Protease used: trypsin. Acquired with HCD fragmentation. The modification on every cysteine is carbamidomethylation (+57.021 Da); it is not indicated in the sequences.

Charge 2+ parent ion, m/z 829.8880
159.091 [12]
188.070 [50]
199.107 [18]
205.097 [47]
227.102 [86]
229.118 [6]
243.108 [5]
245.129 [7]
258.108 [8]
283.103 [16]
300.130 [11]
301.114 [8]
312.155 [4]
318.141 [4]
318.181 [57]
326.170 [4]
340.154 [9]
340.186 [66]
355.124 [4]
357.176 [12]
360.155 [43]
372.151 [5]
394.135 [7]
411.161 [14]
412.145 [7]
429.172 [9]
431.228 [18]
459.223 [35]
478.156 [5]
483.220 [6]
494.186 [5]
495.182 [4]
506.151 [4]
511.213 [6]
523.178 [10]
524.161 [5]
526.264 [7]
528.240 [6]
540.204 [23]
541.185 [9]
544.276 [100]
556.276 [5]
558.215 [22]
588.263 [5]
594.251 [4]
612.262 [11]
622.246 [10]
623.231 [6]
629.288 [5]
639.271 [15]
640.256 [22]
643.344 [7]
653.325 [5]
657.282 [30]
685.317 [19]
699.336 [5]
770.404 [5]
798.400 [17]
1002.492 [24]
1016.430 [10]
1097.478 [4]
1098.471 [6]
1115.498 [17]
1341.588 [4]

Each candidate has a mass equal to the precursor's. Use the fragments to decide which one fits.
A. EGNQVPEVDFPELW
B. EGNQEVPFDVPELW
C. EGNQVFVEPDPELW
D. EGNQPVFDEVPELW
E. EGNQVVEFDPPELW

B
b and y ion matches: 8 for A, 12 for B, 8 for C, 9 for D and 8 for E.

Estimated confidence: 99%
Annotation: 159.091 -> imm(W), 199.107 -> PE-CO internal, 205.097 -> y(1), 227.102 -> PE internal, 229.118 -> EV internal, 243.108 -> NQ internal, 245.129 -> PF internal, 258.108 -> QE internal, 283.103 -> b(3)-H2O, 300.130 -> GNQ internal, 301.114 -> b(3), 312.155 -> DVP internal, 318.181 -> y(2), 326.170 -> EVP internal, 340.186 -> PEL internal, 357.176 -> QEV internal, 360.155 -> PFD internal, 372.151 -> NQE internal, 411.161 -> b(4)-H2O, 412.145 -> b(4)-NH3, 429.172 -> b(4), 459.223 -> VPFD internal, 526.264 -> y(4)-H2O, 540.204 -> b(5)-H2O, 541.185 -> b(5)-NH3, 544.276 -> y(4), 556.276 -> PFDVP internal, 558.215 -> b(5), 629.288 -> a(6), 639.271 -> b(6)-H2O, 640.256 -> b(6)-NH3, 643.344 -> y(5), 657.282 -> b(6), 685.317 -> PFDVPE internal, 1002.492 -> y(8), 1016.430 -> b(9), 1098.471 -> b(10)-NH3, 1115.498 -> b(10), 1341.588 -> b(12)